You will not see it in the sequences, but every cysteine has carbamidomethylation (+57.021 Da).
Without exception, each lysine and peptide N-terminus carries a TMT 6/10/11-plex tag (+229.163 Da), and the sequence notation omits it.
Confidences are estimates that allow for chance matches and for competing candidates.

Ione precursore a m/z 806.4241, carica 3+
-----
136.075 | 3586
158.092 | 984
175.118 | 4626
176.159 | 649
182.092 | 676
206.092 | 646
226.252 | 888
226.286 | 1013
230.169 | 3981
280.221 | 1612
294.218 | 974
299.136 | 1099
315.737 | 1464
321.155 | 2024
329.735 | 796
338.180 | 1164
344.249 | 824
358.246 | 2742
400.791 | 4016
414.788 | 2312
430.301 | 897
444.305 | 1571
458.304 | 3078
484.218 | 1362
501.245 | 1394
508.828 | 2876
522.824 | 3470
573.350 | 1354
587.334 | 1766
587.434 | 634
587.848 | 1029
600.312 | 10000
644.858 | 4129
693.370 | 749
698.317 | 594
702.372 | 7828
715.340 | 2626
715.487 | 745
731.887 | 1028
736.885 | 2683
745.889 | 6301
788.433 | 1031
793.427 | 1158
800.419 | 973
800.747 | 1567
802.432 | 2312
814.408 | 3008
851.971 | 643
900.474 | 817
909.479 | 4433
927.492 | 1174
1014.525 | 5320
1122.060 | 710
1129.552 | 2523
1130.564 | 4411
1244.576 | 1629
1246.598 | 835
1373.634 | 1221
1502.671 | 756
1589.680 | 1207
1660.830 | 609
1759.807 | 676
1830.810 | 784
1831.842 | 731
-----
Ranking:
* KAGLSEEDDSLVDVYYR, 0.99
Mods: only the fixed ones; Molecular formula: C101[13C]8H171N23[15N]2O36; Precursor error: -0.9 ppm; Matched intensity: 74%; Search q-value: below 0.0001; Protein match: Protein RRP5 homolog (PDCD11, Q14690); Order not fixed by the main ion series: none
Fragment assignments: y4 = 600.312; b9(2+) = 702.372; b10(2+) = 745.889; y8 = 1014.525; y1 = 175.118; b13(2+) = 909.479; b8(2+) = 644.858; cleaved tag = 230.169; imm(Y) = 136.075; b6(2+) = 522.824; b5(2+) = 458.304; y6 = 814.408; b3(2+) = 358.246; b10-H2O(2+) = 736.885; y5 = 715.340; y9 = 1129.552; b4(2+) = 414.788; b11(2+) = 802.432; y2-NH3 = 321.155; y10 = 1244.576; p-NH3(3+) = 800.747; y3 = 501.245; y3-NH3 = 484.218; y13 = 1589.680; y7 = 927.492; y2 = 338.180; b11-H2O(2+) = 793.427; y1-NH3 = 158.092; b1(2+) = 294.218; p-H2O(3+) = 800.419; b13-H2O(2+) = 900.474; b2(2+) = 329.735; y12 = 1502.671; b9-H2O(2+) = 693.370; b3 = 715.487; y15 = 1759.807; b12(2+) = 851.971; b1 = 587.434; y5-NH3 = 698.317

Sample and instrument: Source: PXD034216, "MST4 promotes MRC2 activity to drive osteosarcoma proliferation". Sample origin: Homo sapiens. Experimental condition: strain: SaOS-2; material: osteosarcoma cells; tmt mix: MST4 overexpression and empty vector control, three replicates each. Cleaved with trypsin. MS/MS on Orbitrap Fusion, fragmentation by HCD.